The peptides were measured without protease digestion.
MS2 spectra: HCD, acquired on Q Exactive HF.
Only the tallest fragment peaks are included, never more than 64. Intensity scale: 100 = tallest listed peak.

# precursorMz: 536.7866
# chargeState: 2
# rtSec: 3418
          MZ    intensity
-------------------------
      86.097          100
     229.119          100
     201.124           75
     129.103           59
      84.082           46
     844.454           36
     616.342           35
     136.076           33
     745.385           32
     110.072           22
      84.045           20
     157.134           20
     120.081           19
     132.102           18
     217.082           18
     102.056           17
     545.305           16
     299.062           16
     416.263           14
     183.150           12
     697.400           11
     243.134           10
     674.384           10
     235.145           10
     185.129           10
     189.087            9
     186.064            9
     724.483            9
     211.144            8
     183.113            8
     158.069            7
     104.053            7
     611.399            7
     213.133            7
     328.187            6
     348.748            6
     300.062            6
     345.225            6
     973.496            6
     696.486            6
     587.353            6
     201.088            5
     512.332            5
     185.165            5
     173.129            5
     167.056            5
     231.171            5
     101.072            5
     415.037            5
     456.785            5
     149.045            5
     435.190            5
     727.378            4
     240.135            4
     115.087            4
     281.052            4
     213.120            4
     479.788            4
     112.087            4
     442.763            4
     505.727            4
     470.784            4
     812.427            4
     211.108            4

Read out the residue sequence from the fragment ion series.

The precursor m/z of 536.7866 at charge 2+ translates to a neutral mass of 1071.559 Da.

y series, read from the C-terminus, starting from water plus a proton (19.018):
y1 132.102: +113.084 = L/I
y3 345.225: +213.123 = a gap consistent with G + R, or N + V
y4 416.263: +71.038 = A
y5 545.305: +129.042 = E
y6 616.342: +71.037 = A
y7 745.385: +129.043 = E
y8 844.454: +99.069 = V
y9 973.496: +129.042 = E
Delta (MH+ - last y): 99.07 = V

The b series is read from the N-terminus and starts from a proton (1.007):
b2 229.119: +228.112 = a gap consistent with D + L/I, or E + V, or M + P
b3 328.187: +99.068 = V

Result: VEVEAEA(213.123 Da)L, incomplete where a mass is shown. Any L could be I.

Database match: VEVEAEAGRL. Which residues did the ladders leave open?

The gap of 213.123 is GR, calculated 213.123.
The whole peptide comes to 1071.556 Da, against 1071.559 measured.

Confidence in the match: 99%
Ion assignments: {"y1": 132.102, "y3": 345.225, "y4": 416.263, "y5": 545.305, "y6": 616.342, "y7": 745.385, "y8": 844.454, "y9": 973.496, "b2": 229.119, "b3": 328.187, "y7-H2O": 727.378, "b2-H2O": 211.108, "a2": 201.124, "internal-EA": 201.088, "imm. E-H2O": 84.045, "imm. L/I": 86.097, "imm. E": 102.056, "imm. R-NH3": 112.087}